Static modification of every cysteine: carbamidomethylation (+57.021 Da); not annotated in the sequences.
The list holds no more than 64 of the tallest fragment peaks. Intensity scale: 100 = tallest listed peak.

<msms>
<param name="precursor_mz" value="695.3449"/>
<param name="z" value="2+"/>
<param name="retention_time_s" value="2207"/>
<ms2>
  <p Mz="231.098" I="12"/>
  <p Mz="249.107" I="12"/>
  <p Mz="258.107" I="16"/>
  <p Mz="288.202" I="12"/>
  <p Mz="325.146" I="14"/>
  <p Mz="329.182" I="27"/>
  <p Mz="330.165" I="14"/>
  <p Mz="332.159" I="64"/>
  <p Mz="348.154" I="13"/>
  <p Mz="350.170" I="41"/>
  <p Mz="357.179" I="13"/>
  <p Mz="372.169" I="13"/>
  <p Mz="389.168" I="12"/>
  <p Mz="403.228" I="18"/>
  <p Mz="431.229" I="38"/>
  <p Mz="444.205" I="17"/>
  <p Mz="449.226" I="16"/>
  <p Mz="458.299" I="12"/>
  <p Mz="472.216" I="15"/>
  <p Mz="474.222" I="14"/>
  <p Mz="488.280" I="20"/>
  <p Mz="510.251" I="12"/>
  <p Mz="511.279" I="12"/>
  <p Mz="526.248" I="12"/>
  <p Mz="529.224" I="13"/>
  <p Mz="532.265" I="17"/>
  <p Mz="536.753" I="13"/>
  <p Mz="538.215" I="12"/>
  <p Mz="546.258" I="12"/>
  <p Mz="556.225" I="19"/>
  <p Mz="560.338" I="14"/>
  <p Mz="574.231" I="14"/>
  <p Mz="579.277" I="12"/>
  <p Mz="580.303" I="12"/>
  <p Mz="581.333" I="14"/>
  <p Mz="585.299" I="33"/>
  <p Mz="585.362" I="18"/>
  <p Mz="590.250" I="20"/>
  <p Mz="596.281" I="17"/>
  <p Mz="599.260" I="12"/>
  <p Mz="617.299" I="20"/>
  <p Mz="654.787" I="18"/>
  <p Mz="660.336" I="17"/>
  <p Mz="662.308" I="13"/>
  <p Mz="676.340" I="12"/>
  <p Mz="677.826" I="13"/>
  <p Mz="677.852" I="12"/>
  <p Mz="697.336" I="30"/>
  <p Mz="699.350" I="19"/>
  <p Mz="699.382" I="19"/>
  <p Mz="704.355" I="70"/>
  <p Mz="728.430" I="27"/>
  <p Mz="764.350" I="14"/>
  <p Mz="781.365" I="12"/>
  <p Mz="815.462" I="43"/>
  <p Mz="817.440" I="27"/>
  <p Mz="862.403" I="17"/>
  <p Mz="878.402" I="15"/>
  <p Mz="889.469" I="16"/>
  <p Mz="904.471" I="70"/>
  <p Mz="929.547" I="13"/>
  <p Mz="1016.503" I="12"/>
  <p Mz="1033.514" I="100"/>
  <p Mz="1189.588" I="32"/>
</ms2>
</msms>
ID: AEGVESLSEAELR
P(correct): 99%
Elemental formula: C57H96N16O24; Calculated mass: 1388.6783 Da; Precursor mass error: -2.2 ppm; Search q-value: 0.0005; Observed mass: 1388.675 Da
Marked peaks: b3 = 258.107 | y2 = 288.202 | a4 = 329.182 | internal-ESL = 330.165 | b4 = 357.179 | y4 = 488.280 | y6 = 704.355 | y7 = 817.440 | y8 = 904.471 | y9 = 1033.514

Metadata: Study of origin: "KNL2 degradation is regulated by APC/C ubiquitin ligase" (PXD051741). This one is from Arabidopsis thaliana. Recorded for this sample: extract: IgG bead affinity purification, in-gel tryptic digest. Cleavage enzyme: trypsin. Which instrument? maXis.